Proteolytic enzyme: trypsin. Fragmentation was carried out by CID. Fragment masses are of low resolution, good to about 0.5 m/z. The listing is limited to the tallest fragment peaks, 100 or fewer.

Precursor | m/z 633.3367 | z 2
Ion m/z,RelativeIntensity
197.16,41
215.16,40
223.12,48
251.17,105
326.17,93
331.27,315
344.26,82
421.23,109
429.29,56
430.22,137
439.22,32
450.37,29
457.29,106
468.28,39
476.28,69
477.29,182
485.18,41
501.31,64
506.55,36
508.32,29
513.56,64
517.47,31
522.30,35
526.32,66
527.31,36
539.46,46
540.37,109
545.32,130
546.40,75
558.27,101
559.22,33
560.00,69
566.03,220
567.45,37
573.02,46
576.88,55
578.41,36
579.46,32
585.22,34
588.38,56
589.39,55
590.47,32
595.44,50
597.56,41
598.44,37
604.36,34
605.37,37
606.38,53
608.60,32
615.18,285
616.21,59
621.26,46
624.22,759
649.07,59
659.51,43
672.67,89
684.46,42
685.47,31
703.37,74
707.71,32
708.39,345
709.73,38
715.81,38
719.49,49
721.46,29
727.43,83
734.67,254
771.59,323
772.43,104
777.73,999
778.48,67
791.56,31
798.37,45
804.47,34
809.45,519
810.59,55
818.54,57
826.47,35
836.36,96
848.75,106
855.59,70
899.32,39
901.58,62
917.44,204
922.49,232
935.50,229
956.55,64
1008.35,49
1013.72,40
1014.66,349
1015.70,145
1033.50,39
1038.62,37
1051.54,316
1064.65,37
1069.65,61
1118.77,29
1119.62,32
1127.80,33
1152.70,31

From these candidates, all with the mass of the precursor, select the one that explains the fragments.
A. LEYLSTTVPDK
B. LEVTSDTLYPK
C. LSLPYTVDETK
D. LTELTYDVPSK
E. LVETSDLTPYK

D, namely LTELTYDVPSK. The number of matched b and y ions is 6 for A, 4 for B, 5 for C, 18 for D and 7 for E.

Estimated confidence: 99%
Peaks accounted for: 331.27 y3 | 430.22 y4 | 545.32 y5 | 708.39 y6 | 809.45 y7 | 922.49 y8 | 1051.54 y9 | 1152.70 y10 | 215.16 b2 | 344.26 b3 | 457.29 b4 | 558.27 b5 | 721.46 b6 | 836.36 b7 | 935.50 b8 | 1119.62 b10 | 1033.50 y9-H2O | 197.16 b2-H2O | 326.17 b3-H2O | 439.22 b4-H2O | 540.37 b5-H2O | 703.37 b6-H2O | 917.44 b8-H2O | 429.29 a4 | 624.22 precursor-H2O++ | 559.22 b5 iso1 | 810.59 y7 iso1